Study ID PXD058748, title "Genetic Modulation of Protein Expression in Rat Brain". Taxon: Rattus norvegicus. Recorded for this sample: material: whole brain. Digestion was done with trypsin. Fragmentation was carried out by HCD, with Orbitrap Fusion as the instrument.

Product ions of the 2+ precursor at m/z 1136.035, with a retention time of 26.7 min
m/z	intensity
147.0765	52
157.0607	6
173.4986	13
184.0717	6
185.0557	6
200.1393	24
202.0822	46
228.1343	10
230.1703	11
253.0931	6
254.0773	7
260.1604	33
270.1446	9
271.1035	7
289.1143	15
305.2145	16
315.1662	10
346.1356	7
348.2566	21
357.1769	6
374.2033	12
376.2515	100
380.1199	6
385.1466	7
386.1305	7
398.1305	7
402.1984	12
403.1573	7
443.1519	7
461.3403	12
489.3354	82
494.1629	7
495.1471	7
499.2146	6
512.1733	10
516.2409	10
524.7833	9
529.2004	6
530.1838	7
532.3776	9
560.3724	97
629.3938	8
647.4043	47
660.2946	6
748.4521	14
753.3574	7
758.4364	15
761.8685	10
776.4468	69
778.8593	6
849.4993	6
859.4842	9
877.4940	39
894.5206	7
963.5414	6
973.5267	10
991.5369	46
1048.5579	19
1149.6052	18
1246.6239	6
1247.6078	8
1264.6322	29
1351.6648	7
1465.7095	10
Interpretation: [TMTpro]-ALASETNGTDSNGSNSSNIQ
Est. probability: 0.99
Modified residues: a TMTpro tag on the N-terminus
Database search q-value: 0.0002
Protein match: Protein phosphatase 3 catalytic subunit alpha (Ppp3ca, P63329)
Residues: 502-521
Taxon: Rattus norvegicus
Stretches of unproven order: G13-S17
Explained peaks: {"y1": 147.0765, "int. SN-H2O": 184.0717, "int. NI-CO": 200.1393, "int. SN": 202.0822, "int. NI": 228.1343, "y2": 260.1604, "int. SNS-H2O": 271.1035, "int. SNS": 289.1143, "intact tag": 305.2145, "int. SNI": 315.1662, "int. SNGS": 346.1356, "a1": 348.2566, "y3-NH3": 357.1769, "y3": 374.2033, "b1": 376.2515, "int. SSNI": 402.1984, "int. NSSN": 403.1573, "a2": 461.3403, "b2": 489.3354, "a3": 532.3776, "b3": 560.3724, "b4-H2O": 629.3938, "b4": 647.4043, "a5": 748.4521, "b5-H2O": 758.4364, "b5": 776.4468, "a6": 849.4993, "b6-H2O": 859.4842, "b6": 877.4940, "a7": 963.5414, "b7-H2O": 973.5267, "b7": 991.5369, "b8": 1048.5579, "b9": 1149.6052, "b10-H2O": 1246.6239, "b10-NH3": 1247.6078, "b10": 1264.6322, "b11": 1351.6648, "b12": 1465.7095}